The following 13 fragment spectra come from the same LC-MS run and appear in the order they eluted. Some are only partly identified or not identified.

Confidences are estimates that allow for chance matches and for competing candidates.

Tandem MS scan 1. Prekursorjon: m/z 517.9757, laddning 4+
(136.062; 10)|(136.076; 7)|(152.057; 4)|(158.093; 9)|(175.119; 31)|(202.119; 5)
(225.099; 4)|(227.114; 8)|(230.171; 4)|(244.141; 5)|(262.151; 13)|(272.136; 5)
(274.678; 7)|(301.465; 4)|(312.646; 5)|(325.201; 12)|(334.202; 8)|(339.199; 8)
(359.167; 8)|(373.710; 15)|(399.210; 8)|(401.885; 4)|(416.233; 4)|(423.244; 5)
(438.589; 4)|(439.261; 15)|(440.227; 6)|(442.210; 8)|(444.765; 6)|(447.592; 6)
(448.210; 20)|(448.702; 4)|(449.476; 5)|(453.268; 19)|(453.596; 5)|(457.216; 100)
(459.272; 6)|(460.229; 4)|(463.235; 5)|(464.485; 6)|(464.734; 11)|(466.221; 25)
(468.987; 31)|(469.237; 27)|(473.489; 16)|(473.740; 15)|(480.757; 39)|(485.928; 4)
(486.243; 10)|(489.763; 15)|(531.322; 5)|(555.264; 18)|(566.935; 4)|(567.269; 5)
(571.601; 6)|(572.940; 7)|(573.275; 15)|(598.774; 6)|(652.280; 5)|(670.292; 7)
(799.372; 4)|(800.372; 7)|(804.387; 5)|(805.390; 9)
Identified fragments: 175.119 is y1+; 262.151 is y2+; 399.210 is y3+; 486.243 is y4+; 274.678 is b2++; 339.199 is b3++; 158.093 is y1-NH3+; 244.141 is y2-H2O+; 555.264 is y5-H3PO4+; 670.292 is y6-H3PO4+; 457.216 is y8-H3PO4++; 531.322 is b2-NH3+; 373.710 is b4-H3PO4++; 423.244 is b5-H3PO4++; 480.757 is b6-H3PO4++; 225.099 is int SH; 272.136 is int RD; 359.167 is int DSR
Leading candidate: (tmtpro)-SRES(ph)VDSRDS(ph)SHSR [low, 50%] / (tmtpro)-SRES(ph)VDS(ph)RDSSHSR [low, 40%] / (tmtpro)-SRES(ph)VDSRDSS(ph)HSR [very low, 5%]
The peaks do not settle the modification site.

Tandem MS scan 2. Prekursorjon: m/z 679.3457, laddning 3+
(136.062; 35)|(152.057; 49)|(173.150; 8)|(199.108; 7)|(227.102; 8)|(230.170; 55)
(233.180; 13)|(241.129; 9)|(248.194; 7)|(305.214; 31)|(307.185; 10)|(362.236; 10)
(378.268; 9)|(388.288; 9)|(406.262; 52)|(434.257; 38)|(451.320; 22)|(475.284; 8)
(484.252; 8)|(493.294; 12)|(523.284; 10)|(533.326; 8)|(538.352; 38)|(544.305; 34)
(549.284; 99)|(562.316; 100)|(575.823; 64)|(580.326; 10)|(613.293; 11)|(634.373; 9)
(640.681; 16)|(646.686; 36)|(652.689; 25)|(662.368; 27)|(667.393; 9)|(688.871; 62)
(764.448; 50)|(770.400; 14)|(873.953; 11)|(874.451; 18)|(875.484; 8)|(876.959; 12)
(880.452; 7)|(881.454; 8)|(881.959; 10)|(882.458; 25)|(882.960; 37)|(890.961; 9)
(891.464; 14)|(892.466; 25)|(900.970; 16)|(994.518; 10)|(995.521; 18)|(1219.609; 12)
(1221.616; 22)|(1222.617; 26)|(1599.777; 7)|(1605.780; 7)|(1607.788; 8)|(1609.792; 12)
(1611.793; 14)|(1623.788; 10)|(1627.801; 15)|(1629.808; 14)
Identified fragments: 451.320 is y1+; 538.352 is y2+; 667.393 is y3+; 764.448 is y4+; 575.823 is y7++; 688.871 is y9++; 406.262 is b1+; 493.294 is b2+; 875.484 is y5-H2O+; 475.284 is b2-H2O+; 562.316 is b3-H3PO4+; 523.284 is b7-H3PO4++; 378.268 is a1+; 646.686 is precursor-H3PO4+++; 484.252 is int PETR; 613.293 is int PETRE; 305.214 is intact tag
Leading candidate: (tmtpro)-TSS(ph)PETREPESK(tmtpro) [very high, 98%]

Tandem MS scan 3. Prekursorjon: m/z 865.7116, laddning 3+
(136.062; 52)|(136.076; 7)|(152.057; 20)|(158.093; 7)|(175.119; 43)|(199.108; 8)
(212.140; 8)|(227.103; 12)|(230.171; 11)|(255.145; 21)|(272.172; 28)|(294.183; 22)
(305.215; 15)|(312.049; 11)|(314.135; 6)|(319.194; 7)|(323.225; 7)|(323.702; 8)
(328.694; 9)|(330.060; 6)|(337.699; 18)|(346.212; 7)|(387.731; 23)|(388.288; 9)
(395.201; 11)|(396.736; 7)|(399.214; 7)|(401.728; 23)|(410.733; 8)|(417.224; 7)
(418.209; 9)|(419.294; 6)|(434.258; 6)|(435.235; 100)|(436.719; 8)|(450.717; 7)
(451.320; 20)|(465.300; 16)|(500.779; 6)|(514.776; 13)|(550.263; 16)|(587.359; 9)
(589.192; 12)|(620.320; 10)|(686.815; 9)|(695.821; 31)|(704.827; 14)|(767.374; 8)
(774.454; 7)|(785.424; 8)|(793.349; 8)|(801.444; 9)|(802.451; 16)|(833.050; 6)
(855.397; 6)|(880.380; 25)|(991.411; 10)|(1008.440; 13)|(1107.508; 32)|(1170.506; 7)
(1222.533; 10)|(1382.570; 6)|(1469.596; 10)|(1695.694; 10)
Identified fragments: 175.119 is y1+; 272.172 is y2+; 435.235 is y3+; 550.263 is y4+; 793.349 is y6+; 880.380 is y7+; 1008.440 is y8+; 1107.508 is y9+; 1222.533 is y10+; 1382.570 is y11+; 1469.596 is y12+; 1695.694 is y14+; 450.717 is b5++; 158.093 is y1-NH3+; 255.145 is y2-NH3+; 417.224 is y3-H2O+; 418.209 is y3-NH3+; 991.411 is y8-NH3+; 587.359 is b3-H3PO4+; 294.183 is b3-H3PO4++; 337.699 is b4-H3PO4++; 802.451 is b5-H3PO4+; 401.728 is b5-H3PO4++; 514.776 is b7-H3PO4++; 695.821 is b10-H3PO4++; 833.050 is precursor-H3PO4+++; 199.108 is int PE-CO; 227.103 is int PE; 314.135 is int PES; 589.192 is int PESC(cam)D; 136.076 is immonium Y; 305.215 is intact tag
Leading candidate: (tmtpro)-RGS(ph)SQPESC(cam)DVQSNEDYPR [high, 95%]

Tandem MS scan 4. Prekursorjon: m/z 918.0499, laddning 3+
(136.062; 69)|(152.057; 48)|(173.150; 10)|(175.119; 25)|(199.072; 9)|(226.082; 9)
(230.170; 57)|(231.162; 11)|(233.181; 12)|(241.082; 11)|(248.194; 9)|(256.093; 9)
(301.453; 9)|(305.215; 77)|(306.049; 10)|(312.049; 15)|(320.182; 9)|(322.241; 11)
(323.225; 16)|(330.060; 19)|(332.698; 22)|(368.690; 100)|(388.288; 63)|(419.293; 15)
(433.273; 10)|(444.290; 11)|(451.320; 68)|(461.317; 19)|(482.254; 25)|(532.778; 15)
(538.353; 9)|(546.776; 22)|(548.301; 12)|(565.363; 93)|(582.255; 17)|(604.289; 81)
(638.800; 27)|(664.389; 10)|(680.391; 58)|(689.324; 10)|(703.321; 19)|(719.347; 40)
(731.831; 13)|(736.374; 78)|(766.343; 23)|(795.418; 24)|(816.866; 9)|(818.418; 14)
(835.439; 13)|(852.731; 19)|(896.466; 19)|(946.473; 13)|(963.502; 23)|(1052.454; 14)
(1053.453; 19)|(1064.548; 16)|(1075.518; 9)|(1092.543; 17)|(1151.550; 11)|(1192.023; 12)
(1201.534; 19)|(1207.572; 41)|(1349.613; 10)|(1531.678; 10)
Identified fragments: 451.320 is y1+; 565.363 is y2+; 680.391 is y3+; 795.418 is y4+; 896.466 is y5+; 461.317 is b1+; 231.162 is b1++; 736.374 is b3+; 368.690 is b3++; 835.439 is b4+; 963.502 is b5+; 482.254 is b5++; 1092.543 is b6+; 546.776 is b6++; 1207.572 is b7+; 604.289 is b7++; 1151.550 is y8-H3PO4+; 719.347 is b3-NH3+; 818.418 is b4-NH3+; 946.473 is b5-NH3+; 1075.518 is b6-NH3+; 638.800 is b8-H3PO4++; 703.321 is b9-H3PO4++; 731.831 is b10-H3PO4++; 1064.548 is a6+; 305.215 is intact tag
Leading candidate: (tmtpro)-RC(cam)DVQEDS(ph)EGS(ph)ETDDNK(tmtpro) [high, 90%] / (tmtpro)-RC(cam)DVQEDS(ph)EGSET(ph)DDNK(tmtpro) [very low, 5%]
The peaks do not settle the modification site.

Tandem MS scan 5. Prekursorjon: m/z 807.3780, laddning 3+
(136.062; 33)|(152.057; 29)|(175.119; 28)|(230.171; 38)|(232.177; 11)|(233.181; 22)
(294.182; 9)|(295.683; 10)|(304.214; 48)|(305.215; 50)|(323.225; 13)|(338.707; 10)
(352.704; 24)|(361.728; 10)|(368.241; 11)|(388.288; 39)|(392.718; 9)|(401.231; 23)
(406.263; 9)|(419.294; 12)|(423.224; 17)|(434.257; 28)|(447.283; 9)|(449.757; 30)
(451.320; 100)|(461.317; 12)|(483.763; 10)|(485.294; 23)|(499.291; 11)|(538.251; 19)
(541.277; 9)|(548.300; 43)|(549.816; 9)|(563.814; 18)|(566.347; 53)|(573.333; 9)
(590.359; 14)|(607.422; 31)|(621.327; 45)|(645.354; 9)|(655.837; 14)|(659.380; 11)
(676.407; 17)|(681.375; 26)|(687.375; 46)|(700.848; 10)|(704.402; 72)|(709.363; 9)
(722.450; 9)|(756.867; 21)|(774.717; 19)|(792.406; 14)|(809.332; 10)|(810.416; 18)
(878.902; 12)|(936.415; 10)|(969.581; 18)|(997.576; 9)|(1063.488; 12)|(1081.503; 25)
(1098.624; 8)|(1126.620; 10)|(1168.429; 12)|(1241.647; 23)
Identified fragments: 451.320 is y1+; 566.347 is y2+; 681.375 is y3+; 810.416 is y4+; 461.317 is b1+; 590.359 is b2+; 295.683 is b2++; 704.402 is b3+; 352.704 is b3++; 401.231 is b4++; 449.757 is b5++; 997.576 is b6+; 499.291 is b6++; 1126.620 is b7+; 563.814 is b7++; 1241.647 is b8+; 621.327 is b8++; 792.406 is y4-H2O+; 1081.503 is y7-H3PO4+; 573.333 is b2-NH3+; 687.375 is b3-NH3+; 392.718 is b4-NH3++; 655.837 is b9-H3PO4++; 756.867 is b11-H3PO4++; 878.902 is b13-H3PO4++; 936.415 is b14-H3PO4++; 676.407 is a3+; 969.581 is a6+; 1098.624 is a7+; 774.717 is precursor-H3PO4+++; 294.182 is int PPV; 423.224 is int PPVE; 538.251 is int PPVED; 305.215 is intact tag
Leading candidate: (tmtpro)-RENPPVEDS(ph)SDEDDK(tmtpro) [high, 85%] / (tmtpro)-RENPPVEDSS(ph)DEDDK(tmtpro) [very low, 10%]
The peaks do not settle the modification site.

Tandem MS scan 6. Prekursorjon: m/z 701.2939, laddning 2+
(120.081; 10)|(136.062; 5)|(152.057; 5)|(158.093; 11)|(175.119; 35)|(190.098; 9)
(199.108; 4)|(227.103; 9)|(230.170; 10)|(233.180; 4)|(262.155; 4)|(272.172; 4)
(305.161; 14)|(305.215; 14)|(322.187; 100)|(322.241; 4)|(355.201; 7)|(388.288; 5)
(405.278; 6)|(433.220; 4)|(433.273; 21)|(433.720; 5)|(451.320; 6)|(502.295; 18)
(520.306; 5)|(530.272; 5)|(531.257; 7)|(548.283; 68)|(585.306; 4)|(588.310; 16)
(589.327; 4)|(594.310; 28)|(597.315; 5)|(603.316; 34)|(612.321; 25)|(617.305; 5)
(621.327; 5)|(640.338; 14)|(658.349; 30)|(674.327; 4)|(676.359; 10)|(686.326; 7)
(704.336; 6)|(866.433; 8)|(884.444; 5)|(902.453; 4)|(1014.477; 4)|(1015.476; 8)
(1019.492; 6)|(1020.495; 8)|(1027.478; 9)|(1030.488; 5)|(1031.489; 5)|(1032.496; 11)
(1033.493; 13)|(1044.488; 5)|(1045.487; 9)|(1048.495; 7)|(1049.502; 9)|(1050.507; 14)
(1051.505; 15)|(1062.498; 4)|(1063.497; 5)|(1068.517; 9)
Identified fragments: 175.119 is y1+; 322.187 is y2+; 548.283 is y4+; 433.273 is b1+; 158.093 is y1-NH3+; 305.161 is y2-NH3+; 433.220 is y3-H2O+; 530.272 is y4-H2O+; 531.257 is y4-NH3+; 617.305 is y5-H3PO4+; 704.336 is y6-H3PO4+; 502.295 is b2-H3PO4+; 589.327 is b3-H3PO4+; 405.278 is a1+; 199.108 is int PE-CO; 227.103 is int PE; 120.081 is immonium F; 305.215 is intact tag
Leading candidate: (tmtpro)-QS(ph)SS(ph)PEFR [moderate, 80%] / (tmtpro)-QSS(ph)S(ph)PEFR [very low, 20%]
The peaks do not settle the modification site.

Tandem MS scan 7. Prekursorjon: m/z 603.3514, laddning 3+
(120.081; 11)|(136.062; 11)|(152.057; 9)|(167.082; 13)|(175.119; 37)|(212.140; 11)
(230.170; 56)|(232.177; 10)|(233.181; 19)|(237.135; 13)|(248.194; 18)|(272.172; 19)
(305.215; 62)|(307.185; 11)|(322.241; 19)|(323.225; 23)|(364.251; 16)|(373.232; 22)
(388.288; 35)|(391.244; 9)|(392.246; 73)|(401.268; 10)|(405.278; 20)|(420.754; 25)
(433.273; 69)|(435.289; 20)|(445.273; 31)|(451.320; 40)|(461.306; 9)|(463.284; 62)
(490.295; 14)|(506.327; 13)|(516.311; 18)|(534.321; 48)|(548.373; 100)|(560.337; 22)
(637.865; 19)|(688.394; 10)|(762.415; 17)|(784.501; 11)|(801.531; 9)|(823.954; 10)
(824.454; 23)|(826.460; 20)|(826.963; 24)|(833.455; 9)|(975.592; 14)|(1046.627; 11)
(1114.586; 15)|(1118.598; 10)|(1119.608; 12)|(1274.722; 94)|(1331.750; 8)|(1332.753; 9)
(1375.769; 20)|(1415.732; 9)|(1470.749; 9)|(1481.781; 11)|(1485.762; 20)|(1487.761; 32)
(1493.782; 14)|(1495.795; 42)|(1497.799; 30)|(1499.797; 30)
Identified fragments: 451.320 is y1+; 548.373 is y2+; 801.531 is y4+; 401.268 is y4++; 975.592 is y6+; 1046.627 is y7+; 1274.722 is y9+; 637.865 is y9++; 1375.769 is y10+; 688.394 is y10++; 433.273 is b1+; 534.321 is b2+; 762.415 is b4+; 833.455 is b5+; 784.501 is y4-NH3+; 516.311 is b2-H2O+; 405.278 is a1+; 506.327 is a2+; 305.215 is intact tag
Leading candidate: (tmtpro)-QTPMASSPRPK(tmtpro) [very high, 99%]

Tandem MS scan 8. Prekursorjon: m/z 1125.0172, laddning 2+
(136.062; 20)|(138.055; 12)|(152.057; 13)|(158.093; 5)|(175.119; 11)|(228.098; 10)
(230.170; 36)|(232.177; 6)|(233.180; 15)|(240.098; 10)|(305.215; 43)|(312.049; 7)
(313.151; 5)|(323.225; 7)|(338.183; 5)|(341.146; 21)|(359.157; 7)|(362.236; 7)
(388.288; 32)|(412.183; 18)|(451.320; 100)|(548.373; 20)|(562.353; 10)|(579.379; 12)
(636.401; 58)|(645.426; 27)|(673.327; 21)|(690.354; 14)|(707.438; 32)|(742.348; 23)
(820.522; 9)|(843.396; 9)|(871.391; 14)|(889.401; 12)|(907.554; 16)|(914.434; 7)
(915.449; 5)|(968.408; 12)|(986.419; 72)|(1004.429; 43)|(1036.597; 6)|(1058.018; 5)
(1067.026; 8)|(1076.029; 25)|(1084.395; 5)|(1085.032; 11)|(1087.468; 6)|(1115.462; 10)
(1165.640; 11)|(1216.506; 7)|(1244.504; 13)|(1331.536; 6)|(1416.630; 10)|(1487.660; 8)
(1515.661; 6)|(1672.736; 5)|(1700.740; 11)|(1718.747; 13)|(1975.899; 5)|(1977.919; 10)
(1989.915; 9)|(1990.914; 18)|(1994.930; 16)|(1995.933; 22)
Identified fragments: 451.320 is y1+; 579.379 is y2+; 636.401 is y3+; 707.438 is y4+; 820.522 is y5+; 907.554 is y6+; 1036.597 is y7+; 1165.640 is y8+; 359.157 is b4+; 673.327 is b7+; 1084.395 is b10+; 562.353 is y2-NH3+; 240.098 is b3-H2O+; 341.146 is b4-H2O+; 412.183 is b5-H2O+; 742.348 is b8-H3PO4+; 871.391 is b9-H3PO4+; 986.419 is b10-H3PO4+; 1115.462 is b11-H3PO4+; 1244.504 is b12-H3PO4+; 1331.536 is b13-H3PO4+; 1515.661 is b15-H3PO4+; 1700.740 is b17-H3PO4+; 1076.029 is precursor-H3PO4++; 305.215 is intact tag
Leading candidate: (ac)-ASGTASRS(ph)EDEESLAGQK(tmtpro) [high, 95%]

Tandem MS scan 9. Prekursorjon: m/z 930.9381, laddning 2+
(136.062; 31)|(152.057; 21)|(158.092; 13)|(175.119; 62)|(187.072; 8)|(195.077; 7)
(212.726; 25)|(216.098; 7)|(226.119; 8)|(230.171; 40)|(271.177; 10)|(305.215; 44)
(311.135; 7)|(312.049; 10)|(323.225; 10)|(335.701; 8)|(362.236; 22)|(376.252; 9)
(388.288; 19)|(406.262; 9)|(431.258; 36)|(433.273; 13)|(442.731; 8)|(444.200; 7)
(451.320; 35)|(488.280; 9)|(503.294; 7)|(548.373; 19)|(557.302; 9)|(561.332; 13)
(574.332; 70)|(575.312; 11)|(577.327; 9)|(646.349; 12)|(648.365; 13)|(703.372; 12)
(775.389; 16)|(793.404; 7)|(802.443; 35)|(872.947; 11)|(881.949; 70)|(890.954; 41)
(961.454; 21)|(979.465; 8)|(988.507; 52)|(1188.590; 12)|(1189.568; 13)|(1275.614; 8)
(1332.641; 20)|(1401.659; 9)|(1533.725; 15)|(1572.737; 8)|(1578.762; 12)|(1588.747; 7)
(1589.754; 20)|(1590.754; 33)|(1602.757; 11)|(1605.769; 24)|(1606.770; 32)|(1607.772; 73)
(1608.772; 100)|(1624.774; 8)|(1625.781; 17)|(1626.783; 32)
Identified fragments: 175.119 is y1+; 503.294 is y4+; 574.332 is y5+; 703.372 is y6+; 802.443 is y7+; 988.507 is y9+; 1188.590 is y11+; 1275.614 is y12+; 1332.641 is y13+; 362.236 is b1+; 158.092 is y1-NH3+; 271.177 is y2-NH3+; 557.302 is y5-NH3+; 1401.659 is y14-H3PO4+; 431.258 is b2-H3PO4+; 488.280 is b3-H3PO4+; 575.312 is b4-H3PO4+; 646.349 is b5-H3PO4+; 775.389 is b6-H3PO4+; 961.454 is b8-H3PO4+; 1189.568 is b10-H3PO4+; 881.949 is precursor-H3PO4++; 216.098 is int GSA; 305.215 is intact tag
Leading candidate: (tmtpro)-GS(ph)GSAEGEVEASQLR [very high, 99%]

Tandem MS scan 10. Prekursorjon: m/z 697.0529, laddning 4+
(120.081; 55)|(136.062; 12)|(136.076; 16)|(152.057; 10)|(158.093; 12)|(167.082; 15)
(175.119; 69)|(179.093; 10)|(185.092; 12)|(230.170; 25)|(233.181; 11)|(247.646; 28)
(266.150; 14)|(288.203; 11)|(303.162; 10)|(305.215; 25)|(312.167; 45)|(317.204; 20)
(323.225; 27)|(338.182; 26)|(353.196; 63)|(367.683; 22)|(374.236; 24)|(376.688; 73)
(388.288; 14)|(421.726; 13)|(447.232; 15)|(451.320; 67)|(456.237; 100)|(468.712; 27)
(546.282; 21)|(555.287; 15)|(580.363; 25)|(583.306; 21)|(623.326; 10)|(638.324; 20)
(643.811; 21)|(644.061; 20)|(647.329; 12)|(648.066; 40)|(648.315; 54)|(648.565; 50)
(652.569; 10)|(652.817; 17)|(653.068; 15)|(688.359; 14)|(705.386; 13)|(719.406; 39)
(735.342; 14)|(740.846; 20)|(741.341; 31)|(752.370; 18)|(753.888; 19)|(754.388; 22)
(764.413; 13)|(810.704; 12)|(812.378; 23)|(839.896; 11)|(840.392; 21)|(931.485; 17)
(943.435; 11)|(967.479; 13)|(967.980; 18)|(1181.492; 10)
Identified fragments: 175.119 is y1+; 338.182 is y2+; 247.646 is y3++; 623.326 is y4+; 312.167 is y4++; 752.370 is y5+; 376.688 is y5++; 705.386 is b3+; 353.196 is b3++; 421.726 is b4++; 158.093 is y1-NH3+; 303.162 is y4-H2O++; 735.342 is y5-NH3+; 367.683 is y5-H2O++; 468.712 is y7-H3PO4++; 740.846 is y12-H3PO4++; 839.896 is y14-H3PO4++; 688.359 is b3-NH3+; 456.237 is b5-H3PO4++; 555.287 is b7-H3PO4++; 647.329 is b9-H3PO4++; 167.082 is int PS-H2O; 185.092 is int PS; 120.081 is immonium F; 136.076 is immonium Y; 305.215 is intact tag; 741.341 is y12-H3PO4++ isotope; 840.392 is y14-H3PO4++ isotope
Leading candidate: (tmtpro)-ERDHS(ph)PTPSVFNS(ph)DEERYR [high, 95%]

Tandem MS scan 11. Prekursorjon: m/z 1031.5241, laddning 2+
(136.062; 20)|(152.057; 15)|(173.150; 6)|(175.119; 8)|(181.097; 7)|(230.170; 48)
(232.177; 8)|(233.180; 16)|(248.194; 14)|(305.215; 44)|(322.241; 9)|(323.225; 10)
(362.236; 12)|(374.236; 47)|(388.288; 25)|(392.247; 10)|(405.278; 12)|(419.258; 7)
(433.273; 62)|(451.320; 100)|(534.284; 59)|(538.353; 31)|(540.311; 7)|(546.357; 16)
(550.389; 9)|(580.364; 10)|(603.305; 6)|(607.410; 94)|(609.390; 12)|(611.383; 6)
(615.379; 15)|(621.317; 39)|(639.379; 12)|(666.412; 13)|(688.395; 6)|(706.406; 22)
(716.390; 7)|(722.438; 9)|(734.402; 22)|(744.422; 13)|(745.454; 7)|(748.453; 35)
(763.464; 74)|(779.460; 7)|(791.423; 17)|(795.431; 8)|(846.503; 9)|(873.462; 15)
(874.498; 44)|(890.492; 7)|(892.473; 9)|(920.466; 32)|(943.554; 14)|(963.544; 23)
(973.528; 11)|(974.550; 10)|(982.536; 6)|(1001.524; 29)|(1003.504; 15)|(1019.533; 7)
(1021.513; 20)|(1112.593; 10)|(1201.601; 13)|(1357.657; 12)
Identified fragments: 451.320 is y1+; 538.353 is y2+; 609.390 is y3+; 666.412 is y4+; 763.464 is y5+; 362.236 is b1+; 419.258 is b2+; 534.284 is b3+; 621.317 is b4+; 734.402 is b5+; 791.423 is b6+; 920.466 is b7+; 1021.513 is b8+; 745.454 is y5-H2O+; 846.503 is y6-H3PO4+; 943.554 is y7-H3PO4+; 603.305 is b4-H2O+; 716.390 is b5-H2O+; 1003.504 is b8-H2O+; 1201.601 is b10-H3PO4+; 706.406 is a5+; 892.473 is a7+; 982.536 is precursor-H3PO4++; 305.215 is intact tag
Leading candidate: (tmtpro)-GGDSIGETPT(ph)PGASK(tmtpro) [very high, 99%]

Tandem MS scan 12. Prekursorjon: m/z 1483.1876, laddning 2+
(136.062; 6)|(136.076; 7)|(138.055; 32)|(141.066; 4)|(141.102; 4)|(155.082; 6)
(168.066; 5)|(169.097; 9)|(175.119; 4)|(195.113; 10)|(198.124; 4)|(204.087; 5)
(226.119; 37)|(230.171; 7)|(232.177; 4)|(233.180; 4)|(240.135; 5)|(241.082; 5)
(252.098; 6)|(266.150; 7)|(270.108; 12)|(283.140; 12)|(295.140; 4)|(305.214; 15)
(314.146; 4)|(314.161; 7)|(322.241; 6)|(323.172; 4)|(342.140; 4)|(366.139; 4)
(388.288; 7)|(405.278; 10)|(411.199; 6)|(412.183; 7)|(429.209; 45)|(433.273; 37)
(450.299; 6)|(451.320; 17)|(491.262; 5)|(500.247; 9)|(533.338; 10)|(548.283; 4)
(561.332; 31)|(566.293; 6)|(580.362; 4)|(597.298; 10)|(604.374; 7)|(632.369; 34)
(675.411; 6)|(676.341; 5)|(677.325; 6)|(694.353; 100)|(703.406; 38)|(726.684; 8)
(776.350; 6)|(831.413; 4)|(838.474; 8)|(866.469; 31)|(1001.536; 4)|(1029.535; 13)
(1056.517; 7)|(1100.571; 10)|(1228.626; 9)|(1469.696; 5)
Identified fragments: 429.209 is y4+; 500.247 is y5+; 597.298 is y6+; 694.353 is y7+; 831.413 is y8+; 1056.517 is y10+; 1469.696 is y14+; 433.273 is b1+; 561.332 is b2+; 632.369 is b3+; 703.406 is b4+; 866.469 is b5+; 1029.535 is b6+; 1100.571 is b7+; 1228.626 is b8+; 314.146 is y3-H2O+; 411.199 is y4-H2O+; 412.183 is y4-NH3+; 677.325 is y7-NH3+; 405.278 is a1+; 533.338 is a2+; 604.374 is a3+; 675.411 is a4+; 838.474 is a5+; 1001.536 is a6+; 141.102 is int PA-CO; 169.097 is int PA; 195.113 is int PP; 198.124 is int PQ-CO; 226.119 is int PQ; 266.150 is int PPA; 283.140 is int PQG; 491.262 is int PPAPQ; 548.283 is int PPAPQG; 136.076 is immonium Y; 305.214 is intact tag
Leading candidate: (tmtpro)-QQAAYYAQTS(ph)PQGMPQHPPAPQGQ [low, 60%] / (tmtpro)-QQAAYYAQT(ph)SPQGMPQHPPAPQGQ [very low, 35%]
The peaks do not settle the modification site.

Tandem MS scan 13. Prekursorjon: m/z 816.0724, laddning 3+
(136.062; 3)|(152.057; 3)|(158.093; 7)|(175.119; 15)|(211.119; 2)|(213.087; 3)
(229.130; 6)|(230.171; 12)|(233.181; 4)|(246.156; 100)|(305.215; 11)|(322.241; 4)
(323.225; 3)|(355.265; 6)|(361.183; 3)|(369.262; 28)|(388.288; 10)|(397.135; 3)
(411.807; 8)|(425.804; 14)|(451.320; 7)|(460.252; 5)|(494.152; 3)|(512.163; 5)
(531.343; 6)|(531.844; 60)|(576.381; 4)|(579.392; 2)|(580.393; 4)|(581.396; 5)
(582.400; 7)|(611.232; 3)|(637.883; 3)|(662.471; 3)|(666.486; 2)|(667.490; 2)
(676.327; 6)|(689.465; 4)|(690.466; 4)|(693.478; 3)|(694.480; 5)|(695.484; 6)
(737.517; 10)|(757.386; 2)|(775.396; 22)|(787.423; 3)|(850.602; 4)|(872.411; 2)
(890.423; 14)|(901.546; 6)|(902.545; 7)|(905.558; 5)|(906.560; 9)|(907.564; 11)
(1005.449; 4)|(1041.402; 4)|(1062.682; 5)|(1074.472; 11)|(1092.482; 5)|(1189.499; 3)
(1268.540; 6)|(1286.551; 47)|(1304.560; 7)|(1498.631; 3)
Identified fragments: 175.119 is y1+; 246.156 is y2+; 361.183 is y3+; 460.252 is y4+; 676.327 is y6+; 775.396 is y7+; 890.423 is y8+; 1005.449 is y9+; 737.517 is b1+; 369.262 is b1++; 850.602 is b2+; 425.804 is b2++; 1062.682 is b4+; 531.844 is b4++; 637.883 is b6++; 158.093 is y1-NH3+; 229.130 is y2-NH3+; 757.386 is y7-H2O+; 872.411 is y8-H2O+; 1074.472 is y10-H3PO4+; 1189.499 is y11-H3PO4+; 1286.551 is y12-H3PO4+; 1498.631 is y14-H3PO4+; 787.423 is b9-H3PO4++; 213.087 is int PD; 305.215 is intact tag
Leading candidate: (tmtpro)-K(tmtpro)IPDPDS(ph)DDVSEVDAR [very high, 99%]

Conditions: Sample: Mus musculus. Sample conditions: run type: fraction series; material: leukemia cells from xenograft; health: CRLF2-rearranged Ph-like B-cell acute lymphoblastic leukemia; treatment: ruxolitinib in vivo; extract: TiO2 phosphopeptide enrichment; mixed channels: ruxolitinib 0, 3, 7, 28, 56 days in two xenograft models; fraction: 5. Digestion: trypsin. Instrument used: Q Exactive HF. Fragmentation used: HCD.